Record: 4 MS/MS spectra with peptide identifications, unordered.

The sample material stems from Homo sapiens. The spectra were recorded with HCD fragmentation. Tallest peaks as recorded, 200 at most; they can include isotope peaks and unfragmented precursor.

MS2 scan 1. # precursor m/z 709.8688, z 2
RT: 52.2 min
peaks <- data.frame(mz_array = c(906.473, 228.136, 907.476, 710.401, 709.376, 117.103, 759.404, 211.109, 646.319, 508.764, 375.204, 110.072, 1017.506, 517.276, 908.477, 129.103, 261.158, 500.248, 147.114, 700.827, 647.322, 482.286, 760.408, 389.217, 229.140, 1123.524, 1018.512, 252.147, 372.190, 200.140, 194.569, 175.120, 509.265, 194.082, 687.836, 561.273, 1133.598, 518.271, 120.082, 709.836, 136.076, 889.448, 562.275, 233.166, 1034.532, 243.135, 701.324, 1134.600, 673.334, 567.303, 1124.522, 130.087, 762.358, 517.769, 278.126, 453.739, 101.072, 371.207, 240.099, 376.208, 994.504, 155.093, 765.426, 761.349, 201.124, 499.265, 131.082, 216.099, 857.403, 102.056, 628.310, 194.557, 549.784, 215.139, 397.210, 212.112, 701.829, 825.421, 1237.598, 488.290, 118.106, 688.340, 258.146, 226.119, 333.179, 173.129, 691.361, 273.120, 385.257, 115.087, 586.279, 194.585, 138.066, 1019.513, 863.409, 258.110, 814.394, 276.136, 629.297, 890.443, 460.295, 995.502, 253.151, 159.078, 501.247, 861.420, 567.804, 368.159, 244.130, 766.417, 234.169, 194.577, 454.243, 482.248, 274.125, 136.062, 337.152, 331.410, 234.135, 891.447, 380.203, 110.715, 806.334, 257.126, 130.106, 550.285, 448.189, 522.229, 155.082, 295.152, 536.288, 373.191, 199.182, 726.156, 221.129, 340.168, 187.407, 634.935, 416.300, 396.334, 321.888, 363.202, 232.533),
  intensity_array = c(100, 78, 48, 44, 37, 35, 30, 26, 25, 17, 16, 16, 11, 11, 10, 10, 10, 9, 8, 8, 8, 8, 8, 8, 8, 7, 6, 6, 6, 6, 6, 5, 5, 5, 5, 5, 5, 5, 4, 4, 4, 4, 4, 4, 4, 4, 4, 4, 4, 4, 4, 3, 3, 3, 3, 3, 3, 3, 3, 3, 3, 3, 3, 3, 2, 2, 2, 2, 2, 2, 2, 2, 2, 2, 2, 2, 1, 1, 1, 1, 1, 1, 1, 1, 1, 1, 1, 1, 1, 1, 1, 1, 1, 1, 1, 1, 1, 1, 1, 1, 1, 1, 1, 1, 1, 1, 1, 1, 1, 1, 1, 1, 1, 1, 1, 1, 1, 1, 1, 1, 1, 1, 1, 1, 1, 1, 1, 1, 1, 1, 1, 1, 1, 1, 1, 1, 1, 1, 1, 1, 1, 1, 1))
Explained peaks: 147.11 is y1, 261.16 is y2, 389.22 is y3, 517.28 is y4, 646.32 is y5, 759.40 is y6, 380.20 is y6++, 906.47 is y7, 453.74 is y7++, 1034.53 is y8, 517.77 is y8++, 1133.60 is y9, 567.30 is y9++, 129.10 is y1-H2O, 130.09 is y1-NH3, 244.13 is y2-NH3, 371.21 is y3-H2O, 372.19 is y3-NH3, 499.27 is y4-H2O, 500.25 is y4-NH3, 628.31 is y5-H2O, 629.30 is y5-NH3, 889.45 is y7-NH3, 1017.51 is y8-NH3, 508.76 is y8-H2O++, 258.15 is a2, 200.14 is int VQ-CO, 215.14 is int LE-CO, 228.14 is int VQ, 240.10 is int EQ-H2O, 243.14 is int LE, 257.13 is int QQ, 258.11 is int EQ, 276.14 is int QF, 375.20 is int VQF, 488.29 is int VQFL, 101.07 is immonium Q, 102.06 is immonium E, 120.08 is immonium F, 130.11 is y1-H2O iso1, 229.14 is int VQ iso1, 373.19 is y3-NH3 iso1, 376.21 is int VQF iso1, 454.24 is y7++ iso1, 501.25 is y4-NH3 iso1, 509.27 is y8-H2O++ iso1, 567.80 is y9++ iso1, 647.32 is y5 iso1, 760.41 is y6 iso1, 890.44 is y7-NH3 iso1, 891.45 is y7-NH3 iso2, 907.48 is y7 iso1, 908.48 is y7 iso2, 1018.51 is y8-NH3 iso1, 1019.51 is y8-NH3 iso2, 1134.60 is y9 iso1
ID: [+42.0106]-DKVQFLEQQNK
Confidence: 85%
Could also be: DK[+42.0106]VQFLEQQNK [10%]
Positional isomers that this scan does not fully resolve.

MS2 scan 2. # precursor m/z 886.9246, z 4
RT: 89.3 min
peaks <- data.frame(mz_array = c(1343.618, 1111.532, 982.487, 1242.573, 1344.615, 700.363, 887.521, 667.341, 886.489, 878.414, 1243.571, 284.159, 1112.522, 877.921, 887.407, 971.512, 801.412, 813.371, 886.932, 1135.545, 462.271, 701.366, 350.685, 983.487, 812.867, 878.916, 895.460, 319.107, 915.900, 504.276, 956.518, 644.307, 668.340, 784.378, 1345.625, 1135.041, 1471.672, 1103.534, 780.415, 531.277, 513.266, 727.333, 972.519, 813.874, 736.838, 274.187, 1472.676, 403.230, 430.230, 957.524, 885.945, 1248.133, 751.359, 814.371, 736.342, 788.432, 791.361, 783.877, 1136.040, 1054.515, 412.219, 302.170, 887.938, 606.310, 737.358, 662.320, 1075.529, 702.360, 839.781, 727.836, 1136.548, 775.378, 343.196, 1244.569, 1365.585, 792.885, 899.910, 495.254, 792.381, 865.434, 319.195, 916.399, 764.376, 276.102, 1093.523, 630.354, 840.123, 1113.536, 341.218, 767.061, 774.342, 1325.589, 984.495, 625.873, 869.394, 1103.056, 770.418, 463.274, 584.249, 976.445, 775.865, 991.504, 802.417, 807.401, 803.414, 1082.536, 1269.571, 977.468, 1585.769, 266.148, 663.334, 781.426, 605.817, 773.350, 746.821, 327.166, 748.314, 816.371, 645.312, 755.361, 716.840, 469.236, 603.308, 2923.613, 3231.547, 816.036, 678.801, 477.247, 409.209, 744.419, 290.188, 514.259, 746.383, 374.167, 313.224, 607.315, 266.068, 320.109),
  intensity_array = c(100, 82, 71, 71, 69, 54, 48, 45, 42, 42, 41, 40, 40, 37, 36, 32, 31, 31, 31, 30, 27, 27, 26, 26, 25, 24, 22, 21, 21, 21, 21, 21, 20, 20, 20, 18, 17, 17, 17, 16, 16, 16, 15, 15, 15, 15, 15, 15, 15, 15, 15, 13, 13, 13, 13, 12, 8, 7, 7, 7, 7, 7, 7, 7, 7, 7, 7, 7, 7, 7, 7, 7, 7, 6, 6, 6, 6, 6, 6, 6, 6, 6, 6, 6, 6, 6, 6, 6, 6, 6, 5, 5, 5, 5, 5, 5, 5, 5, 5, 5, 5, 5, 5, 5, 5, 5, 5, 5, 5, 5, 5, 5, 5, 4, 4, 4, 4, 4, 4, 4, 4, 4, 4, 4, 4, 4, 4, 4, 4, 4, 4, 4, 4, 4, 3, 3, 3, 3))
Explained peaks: 274.19 is y2, 403.23 is y3, 504.28 is y4, 667.34 is y5, 780.42 is y6, 895.46 is y7, 982.49 is y8, 1111.53 is y9, 1242.57 is y10, 1343.62 is y11, 1471.67 is y12, 736.34 is y12++, 1082.54 is y27+++, 1093.52 is y9-H2O, 1325.59 is y11-H2O, 727.33 is y12-H2O++, 783.88 is y13-H2O++, 784.38 is y13-NH3++, 877.92 is b15-H2O++, 284.16 is int STL-H2O, 302.17 is int STL, 343.20 is int TLQ, 430.23 is int STLQ, 668.34 is y5 iso1, 727.84 is y12-H2O++ iso1, 736.84 is y12++ iso1, 983.49 is y8 iso1, 984.50 is y8 iso2, 1243.57 is y10 iso1, 1244.57 is y10 iso2, 1344.62 is y11 iso1, 1345.63 is y11 iso2, 1472.68 is y12 iso1
ID: [-17.0265]-QTSAKSREWDMEALRSTLQTMESDIYTEVR
Confidence: 90%

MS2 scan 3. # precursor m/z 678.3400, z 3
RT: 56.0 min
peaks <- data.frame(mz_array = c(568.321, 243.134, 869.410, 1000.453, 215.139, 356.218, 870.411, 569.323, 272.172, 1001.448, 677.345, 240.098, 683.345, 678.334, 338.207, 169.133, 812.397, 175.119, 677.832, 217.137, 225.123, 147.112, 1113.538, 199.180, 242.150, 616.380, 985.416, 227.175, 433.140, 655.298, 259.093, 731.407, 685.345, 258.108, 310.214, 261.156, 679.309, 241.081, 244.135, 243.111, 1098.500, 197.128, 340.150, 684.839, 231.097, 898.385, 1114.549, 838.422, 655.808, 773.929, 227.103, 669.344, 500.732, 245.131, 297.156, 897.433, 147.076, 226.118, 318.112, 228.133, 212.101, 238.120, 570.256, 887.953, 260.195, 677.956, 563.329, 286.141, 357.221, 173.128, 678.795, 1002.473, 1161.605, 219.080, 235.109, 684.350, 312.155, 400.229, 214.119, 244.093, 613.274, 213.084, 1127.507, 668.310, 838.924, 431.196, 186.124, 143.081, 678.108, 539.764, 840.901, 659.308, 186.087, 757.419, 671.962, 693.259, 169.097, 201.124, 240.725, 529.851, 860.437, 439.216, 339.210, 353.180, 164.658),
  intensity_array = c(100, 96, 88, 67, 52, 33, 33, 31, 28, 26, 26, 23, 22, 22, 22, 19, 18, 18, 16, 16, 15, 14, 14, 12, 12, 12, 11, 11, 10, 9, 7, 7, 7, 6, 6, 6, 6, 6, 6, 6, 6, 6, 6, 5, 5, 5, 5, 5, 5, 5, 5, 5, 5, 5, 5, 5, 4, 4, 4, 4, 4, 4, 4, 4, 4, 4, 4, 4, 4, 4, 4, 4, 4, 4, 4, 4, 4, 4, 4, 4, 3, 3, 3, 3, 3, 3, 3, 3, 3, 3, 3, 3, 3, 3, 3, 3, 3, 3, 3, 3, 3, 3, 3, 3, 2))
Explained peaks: 175.12 is y1, 272.17 is y2, 400.23 is y3, 568.32 is y5, 683.35 is y6, 812.40 is y7, 869.41 is y8, 1000.45 is y9, 500.73 is y9++, 1113.54 is y10, 297.16 is int PAQ, 318.11 is int MGE, 338.21 is int ELI-H2O, 356.22 is int ELI, 431.20 is int IMGE, 433.14 is int MGED, 339.21 is int ELI-H2O iso1, 357.22 is int ELI iso1, 569.32 is y5 iso1, 684.35 is y6 iso1, 870.41 is y8 iso1, 1001.45 is y9 iso1, 1114.55 is y10 iso1
ID: [+42.0106]-WRHRELIMGEDPAQPR
Confidence: 99%

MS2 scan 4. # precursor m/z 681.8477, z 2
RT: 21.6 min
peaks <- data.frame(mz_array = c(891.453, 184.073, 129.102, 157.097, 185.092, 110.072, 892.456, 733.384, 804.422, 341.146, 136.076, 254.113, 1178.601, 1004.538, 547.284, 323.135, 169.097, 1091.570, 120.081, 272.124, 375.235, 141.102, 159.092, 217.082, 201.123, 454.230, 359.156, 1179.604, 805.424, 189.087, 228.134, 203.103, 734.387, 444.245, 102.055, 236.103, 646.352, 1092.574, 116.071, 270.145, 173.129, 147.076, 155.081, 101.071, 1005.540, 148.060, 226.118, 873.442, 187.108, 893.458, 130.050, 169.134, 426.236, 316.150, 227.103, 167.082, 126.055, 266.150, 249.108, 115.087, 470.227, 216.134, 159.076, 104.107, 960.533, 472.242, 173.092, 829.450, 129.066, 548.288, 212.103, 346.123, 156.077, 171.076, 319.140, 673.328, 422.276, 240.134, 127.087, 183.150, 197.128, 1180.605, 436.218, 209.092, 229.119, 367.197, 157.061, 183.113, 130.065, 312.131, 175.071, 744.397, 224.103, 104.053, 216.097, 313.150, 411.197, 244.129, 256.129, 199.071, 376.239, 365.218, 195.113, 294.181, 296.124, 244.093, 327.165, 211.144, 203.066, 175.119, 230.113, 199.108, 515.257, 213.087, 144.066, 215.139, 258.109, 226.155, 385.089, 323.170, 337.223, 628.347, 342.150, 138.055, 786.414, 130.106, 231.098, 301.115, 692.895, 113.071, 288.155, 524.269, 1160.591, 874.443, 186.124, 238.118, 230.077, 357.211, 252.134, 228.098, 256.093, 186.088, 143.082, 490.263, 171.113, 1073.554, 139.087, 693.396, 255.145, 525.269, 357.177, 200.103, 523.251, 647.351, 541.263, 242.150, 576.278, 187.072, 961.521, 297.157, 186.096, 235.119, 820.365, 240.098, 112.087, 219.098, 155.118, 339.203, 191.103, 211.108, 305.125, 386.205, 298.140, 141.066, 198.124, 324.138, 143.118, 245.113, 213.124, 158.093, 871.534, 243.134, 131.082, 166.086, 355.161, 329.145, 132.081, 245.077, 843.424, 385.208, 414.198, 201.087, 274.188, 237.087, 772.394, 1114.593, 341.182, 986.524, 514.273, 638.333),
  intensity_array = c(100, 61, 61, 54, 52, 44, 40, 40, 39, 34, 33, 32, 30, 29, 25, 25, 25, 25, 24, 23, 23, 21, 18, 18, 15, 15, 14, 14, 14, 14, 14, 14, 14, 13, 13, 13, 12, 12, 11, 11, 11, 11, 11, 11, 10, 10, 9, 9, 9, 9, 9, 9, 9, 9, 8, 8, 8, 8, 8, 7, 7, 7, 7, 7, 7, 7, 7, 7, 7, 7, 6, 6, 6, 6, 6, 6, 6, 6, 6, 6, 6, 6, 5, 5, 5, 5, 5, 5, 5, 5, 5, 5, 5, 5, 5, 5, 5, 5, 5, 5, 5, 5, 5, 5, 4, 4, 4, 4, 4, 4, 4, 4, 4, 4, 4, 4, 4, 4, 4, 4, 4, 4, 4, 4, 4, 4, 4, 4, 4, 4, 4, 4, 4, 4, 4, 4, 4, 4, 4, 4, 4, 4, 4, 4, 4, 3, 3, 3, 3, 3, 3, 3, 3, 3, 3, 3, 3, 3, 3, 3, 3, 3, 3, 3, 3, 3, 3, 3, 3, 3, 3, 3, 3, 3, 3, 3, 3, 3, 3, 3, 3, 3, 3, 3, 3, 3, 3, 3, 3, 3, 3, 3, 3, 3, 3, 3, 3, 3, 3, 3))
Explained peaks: 733.38 is y7, 367.20 is y7++, 804.42 is y8, 891.45 is y9, 1004.54 is y10, 1091.57 is y11, 1178.60 is y12, 638.33 is y13++, 185.09 is b2, 272.12 is b3, 359.16 is b4, 472.24 is b5, 129.10 is y1-H2O, 786.41 is y8-H2O, 873.44 is y9-H2O, 986.52 is y10-H2O, 1073.55 is y11-H2O, 1160.59 is y12-H2O, 167.08 is b2-H2O, 254.11 is b3-H2O, 341.15 is b4-H2O, 454.23 is b5-H2O, 541.26 is b6-H2O, 157.10 is a2, 244.13 is a3, 673.33 is p-NH3++, 130.11 is y1-H2O iso1, 186.10 is b2 iso1, 342.15 is b4-H2O iso1, 734.39 is y7 iso1, 805.42 is y8 iso1, 874.44 is y9-H2O iso1, 892.46 is y9 iso1, 893.46 is y9 iso2, 1005.54 is y10 iso1, 1092.57 is y11 iso1, 1179.60 is y12 iso1, 1180.61 is y12 iso2
ID: SPSSLSAN[+0.9840]ISSSPK
Confidence: 90%